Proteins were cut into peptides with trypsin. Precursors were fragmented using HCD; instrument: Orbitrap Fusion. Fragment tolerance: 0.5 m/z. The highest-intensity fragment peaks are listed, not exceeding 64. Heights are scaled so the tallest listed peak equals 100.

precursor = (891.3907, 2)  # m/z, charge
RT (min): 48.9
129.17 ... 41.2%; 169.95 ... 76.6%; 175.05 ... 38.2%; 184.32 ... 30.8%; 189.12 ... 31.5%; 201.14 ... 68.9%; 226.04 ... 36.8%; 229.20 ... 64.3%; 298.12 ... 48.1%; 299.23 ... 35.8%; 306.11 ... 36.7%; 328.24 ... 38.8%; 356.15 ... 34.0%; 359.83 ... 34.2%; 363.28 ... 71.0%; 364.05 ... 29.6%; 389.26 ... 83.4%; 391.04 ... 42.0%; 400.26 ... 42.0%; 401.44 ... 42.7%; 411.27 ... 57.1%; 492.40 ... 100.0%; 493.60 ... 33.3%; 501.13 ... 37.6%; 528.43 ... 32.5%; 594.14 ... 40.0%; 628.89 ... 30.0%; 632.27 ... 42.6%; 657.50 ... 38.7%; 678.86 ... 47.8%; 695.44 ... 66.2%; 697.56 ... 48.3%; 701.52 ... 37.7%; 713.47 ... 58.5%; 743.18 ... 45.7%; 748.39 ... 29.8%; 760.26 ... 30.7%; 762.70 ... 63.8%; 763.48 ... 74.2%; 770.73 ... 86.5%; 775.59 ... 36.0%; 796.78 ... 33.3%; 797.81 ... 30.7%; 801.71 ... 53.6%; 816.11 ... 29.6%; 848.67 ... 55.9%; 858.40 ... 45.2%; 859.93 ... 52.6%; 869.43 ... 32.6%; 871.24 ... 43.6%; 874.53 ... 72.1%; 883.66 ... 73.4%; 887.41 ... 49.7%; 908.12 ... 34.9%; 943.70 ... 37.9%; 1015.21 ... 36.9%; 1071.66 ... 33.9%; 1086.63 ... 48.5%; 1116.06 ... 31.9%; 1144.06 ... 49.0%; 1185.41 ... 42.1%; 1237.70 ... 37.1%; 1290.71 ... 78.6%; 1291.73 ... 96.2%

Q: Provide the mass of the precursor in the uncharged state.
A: 1780.767 Da, calculated as (m/z − 1.00728) × 2.

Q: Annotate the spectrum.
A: 189.12 b2+, 363.28 y3+, 389.26 b4+, 492.40 y4+, 493.60 y4+ isotope, 697.56 y12++, 874.53 b8+, 1237.70 y11+, 1290.71 b12+

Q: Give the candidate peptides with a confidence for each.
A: {"MGAERPMTFGPDEMGR": "98%"}